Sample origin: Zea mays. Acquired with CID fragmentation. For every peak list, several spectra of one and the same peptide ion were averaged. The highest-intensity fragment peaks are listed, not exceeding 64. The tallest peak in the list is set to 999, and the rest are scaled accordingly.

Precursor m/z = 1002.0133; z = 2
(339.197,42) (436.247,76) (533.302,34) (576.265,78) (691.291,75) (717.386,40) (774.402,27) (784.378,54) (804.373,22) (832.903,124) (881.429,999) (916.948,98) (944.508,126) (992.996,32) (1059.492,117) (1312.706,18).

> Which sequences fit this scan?
IGAPPPPSGGLPGTLN[Deamidated]SDQAR, 95%

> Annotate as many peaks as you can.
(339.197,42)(b4) (436.247,76)(b5) (533.302,34)(b6) (576.265,78)(y5) (691.291,75)(y6) (717.386,40)(b8) (774.402,27)(b9) (784.378,54)(y16^2+) (804.373,22)(y7) (832.903,124)(y17^2+) (881.429,999)(y18^2+) (916.948,98)(y19^2+) (944.508,126)(b11) (992.996,32)(precursor-H2O^2+) (1059.492,117)(y10) (1312.706,18)(b15).